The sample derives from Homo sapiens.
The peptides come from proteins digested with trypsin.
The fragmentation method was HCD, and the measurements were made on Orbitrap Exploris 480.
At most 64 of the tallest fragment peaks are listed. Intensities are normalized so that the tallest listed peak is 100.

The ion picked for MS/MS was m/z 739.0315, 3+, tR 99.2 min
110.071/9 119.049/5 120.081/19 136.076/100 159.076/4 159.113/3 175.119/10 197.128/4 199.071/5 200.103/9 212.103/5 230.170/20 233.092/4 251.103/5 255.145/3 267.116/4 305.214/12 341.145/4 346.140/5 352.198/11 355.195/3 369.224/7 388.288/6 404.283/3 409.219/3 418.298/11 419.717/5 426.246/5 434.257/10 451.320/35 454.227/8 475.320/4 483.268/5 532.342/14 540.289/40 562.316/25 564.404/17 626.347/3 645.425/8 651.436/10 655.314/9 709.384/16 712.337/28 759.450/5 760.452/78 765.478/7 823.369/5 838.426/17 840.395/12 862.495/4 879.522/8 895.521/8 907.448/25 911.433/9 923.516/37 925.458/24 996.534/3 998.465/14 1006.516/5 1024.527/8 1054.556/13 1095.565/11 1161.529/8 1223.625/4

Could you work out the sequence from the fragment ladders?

A neutral mass of 2214.073 Da follows from the precursor at m/z 739.0315 with charge 3+.

Series: y; read from: C-terminus; start: water plus a proton (19.018):
y1 175.119: +156.101 = R
y3 369.224: +194.105 = tentatively P + P
y4 426.246: +57.022 = G
y5 483.268: +57.022 = G
y6 540.289: +57.021 = G
y7 655.314: +115.025 = tentatively D
y8 712.337: +57.023 = G
y9 840.395: +128.058 = Q
y10 911.433: +71.038 = A
y11 998.465: +87.032 = S
y12 1161.529: +163.064 = Y
From the last y ion to the intact peptide (MH+): 1053.55 = an unresolved gap

b series, reading in from the N-terminus, initial value a proton (1.007):
b1 418.298: +417.291 = L/I with the terminal +304.21
b2 475.320: +57.022 = G
b3 532.342: +57.022 = G
b4 645.425: +113.083 = L/I
b5 760.452: +115.027 = D
b6 923.516: +163.064 = Y
b7 1054.556: +131.040 = M

What the steps support is (tmtpro)-LGGLDYMYSAQG{115.025}GGG{194.105}R; they leave the rest open. L stands for leucine or isoleucine, which have the same mass.

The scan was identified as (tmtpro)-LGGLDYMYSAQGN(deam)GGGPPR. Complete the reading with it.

115.025 Da is N(deam), whose residues add up to 115.027.
194.105 Da is PP, whose residues add up to 194.106.
The peptide's calculated mass is 2214.070 Da.

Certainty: 0.99
Ions assigned: Y immonium (136.076), internal SA (159.076), y1 (175.119), internal AQ (200.103), internal GGP (212.103), internal YS-H2O (233.092), internal YS (251.103), y2-NH3 (255.145), intact tag (305.214), y3-NH3 (352.198), y3 (369.224), y4-NH3 (409.219), b1 (418.298), y4 (426.246), b2 (475.320), y5 (483.268), b3 (532.342), y6 (540.289), b4 (645.425), y7 (655.314), y8 (712.337), b5 (760.452), y9-NH3 (823.369), y9 (840.395), a6 (895.521), y10 (911.433), b6 (923.516), y11 (998.465), b7 (1054.556), y12 (1161.529)